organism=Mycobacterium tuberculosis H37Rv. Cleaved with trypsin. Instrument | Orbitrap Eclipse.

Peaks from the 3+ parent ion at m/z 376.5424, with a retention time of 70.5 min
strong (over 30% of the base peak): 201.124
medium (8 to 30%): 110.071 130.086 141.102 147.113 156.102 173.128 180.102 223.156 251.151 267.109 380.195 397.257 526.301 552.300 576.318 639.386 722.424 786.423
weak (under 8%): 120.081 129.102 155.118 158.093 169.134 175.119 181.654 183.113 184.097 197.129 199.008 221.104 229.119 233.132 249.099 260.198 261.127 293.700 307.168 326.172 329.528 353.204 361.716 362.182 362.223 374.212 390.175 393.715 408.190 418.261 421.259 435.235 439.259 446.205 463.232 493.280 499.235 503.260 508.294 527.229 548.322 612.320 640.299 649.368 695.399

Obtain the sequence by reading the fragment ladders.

At charge 3+, a precursor m/z of 376.5424 gives a neutral mass of 1126.605 Da.

Series: y; read from: C-terminus; start: water plus a proton (19.018):
y1 147.113: +128.095 = K
y2 260.198: +113.085 = L/I
y3 397.257: +137.059 = H
y4 526.301: +129.044 = E
y5 639.386: +113.085 = L/I
y6 786.423: +147.037 = M(+15.99)
From the final y ion to the whole peptide (MH+): 341.19 = a gap, not read here

These steps get as far as [341.19]M[+15.9949]LEHLK, leaving the gaps open. L is written for L/I.

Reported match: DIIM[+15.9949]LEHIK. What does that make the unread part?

341.19: DII, 341.195 by calculation
Its calculated mass is 1126.606 Da, and the precursor gives 1126.605.

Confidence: secure
Fragment annotation: 110.071: H immonium, 129.102: y1-H2O, 130.086: y1-NH3, 147.113: y1, 201.124: a2, 229.119: b2, 260.198: y2, 361.716: y6-CH4SO^2, 362.182: internal LEH-H2O, 374.212: internal IIM[+15.9949], 380.195: internal LEH, 393.715: y6^2, 397.257: y3, 493.280: internal LEHI, 503.260: internal IM[+15.9949]LE, 508.294: y4-H2O, 526.301: y4, 527.229: internal M[+15.9949]LEH, 639.386: y5, 722.424: y6-CH4SO, 786.423: y6